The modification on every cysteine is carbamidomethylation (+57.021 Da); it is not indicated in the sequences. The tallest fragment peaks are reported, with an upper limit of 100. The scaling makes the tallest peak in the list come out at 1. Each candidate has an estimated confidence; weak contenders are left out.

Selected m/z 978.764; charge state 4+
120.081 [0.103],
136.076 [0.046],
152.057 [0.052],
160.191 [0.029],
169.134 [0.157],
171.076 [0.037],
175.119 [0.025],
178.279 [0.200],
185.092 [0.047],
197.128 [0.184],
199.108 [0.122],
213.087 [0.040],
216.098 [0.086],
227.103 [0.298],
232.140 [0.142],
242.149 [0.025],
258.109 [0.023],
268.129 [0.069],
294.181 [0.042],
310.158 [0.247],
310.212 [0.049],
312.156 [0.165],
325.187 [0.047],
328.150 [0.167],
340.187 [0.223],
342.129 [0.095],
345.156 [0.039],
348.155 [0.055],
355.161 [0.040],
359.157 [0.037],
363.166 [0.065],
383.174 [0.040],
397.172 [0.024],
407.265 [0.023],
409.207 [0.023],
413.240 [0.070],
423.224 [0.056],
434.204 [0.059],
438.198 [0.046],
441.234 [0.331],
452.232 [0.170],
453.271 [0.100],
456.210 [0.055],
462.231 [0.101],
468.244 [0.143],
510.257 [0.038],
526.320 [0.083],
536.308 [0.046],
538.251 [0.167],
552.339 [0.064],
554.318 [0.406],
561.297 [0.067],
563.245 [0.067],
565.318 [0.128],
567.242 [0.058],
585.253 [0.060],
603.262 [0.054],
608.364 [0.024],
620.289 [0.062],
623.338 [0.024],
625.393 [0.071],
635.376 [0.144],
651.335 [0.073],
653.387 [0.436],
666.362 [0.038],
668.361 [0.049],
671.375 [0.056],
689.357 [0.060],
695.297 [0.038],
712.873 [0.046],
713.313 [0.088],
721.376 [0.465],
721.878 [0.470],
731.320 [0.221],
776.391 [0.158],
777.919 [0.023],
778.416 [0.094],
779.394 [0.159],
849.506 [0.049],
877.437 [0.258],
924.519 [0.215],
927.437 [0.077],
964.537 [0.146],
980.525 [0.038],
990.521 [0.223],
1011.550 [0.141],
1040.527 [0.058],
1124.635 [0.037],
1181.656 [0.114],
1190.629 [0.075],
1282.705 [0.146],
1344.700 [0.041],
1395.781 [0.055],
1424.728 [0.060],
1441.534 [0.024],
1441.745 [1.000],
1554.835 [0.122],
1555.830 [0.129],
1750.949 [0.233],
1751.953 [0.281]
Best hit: TPELIVPVDPELQPSTSTEQPVIPK[Biotin]LTSQVTEGR
Estimated confidence: strong
Bond coverage: 20 of 33
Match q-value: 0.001
Source protein: Mediator of DNA damage checkpoint protein 1 (Mdc1, Q5PSV9)
Organism: Mus musculus
Measured neutral mass: 3911.027 Da
Peak assignments: 175.12 y1 +R | 232.14 y2 +G | 462.23 y4 +TE | 561.30 y5 +V | 689.36 y6 +Q | 776.39 y7 +S | 877.44 y8 +T | 990.52 y9 +L | 1344.70 y10 +K[Biotin] | 1441.75 y11 +P | 721.38 y11²⁺ | 1554.84 y12 +I | 777.92 y12²⁺ | 1750.95 y14 +PV | 199.11 b2 +TP | 328.15 b3 +E | 441.23 b4 +L | 554.32 b5 +I | 653.39 b6 +V | 849.51 b8 +PV | 964.54 b9 +D | 1190.63 b11 +PE | 1424.73 y11-NH3 | 423.22 b4-H2O | 536.31 b5-H2O | 635.38 b6-H2O | 413.24 a4 | 526.32 a5 | 625.39 a6 | 169.13 internal VP-CO | 185.09 internal PS | 197.13 internal VP | 213.09 internal DP | 216.10 internal SQ | 227.10 internal PE | 242.15 internal LQ | 258.11 internal EQ | 310.21 internal IVP | 312.16 internal PVD | 325.19 internal QPV | 340.19 internal PEL | 342.13 internal DPE | 355.16 internal EQP | 359.16 internal TEQ | 407.27 internal PVIP | 409.21 internal PVDP | 452.23 internal PK[Biotin] | 453.27 internal PELI | 456.21 internal TEQP | 468.24 internal PELQ | 538.25 internal PVDPE | 552.34 internal PELIV | 565.32 internal IPK[Biotin] | 603.26 internal PSTSTE | 651.34 internal PVDPEL | 666.36 internal PK[Biotin]LT | 721.88 y11²⁺ iso1 | 1555.83 y12 iso1 | 1751.95 y14 iso1

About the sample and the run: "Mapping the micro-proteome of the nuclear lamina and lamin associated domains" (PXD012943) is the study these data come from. This one is from Mus musculus. Peptides were generated by digestion with trypsin. Measured on LTQ Orbitrap (HCD).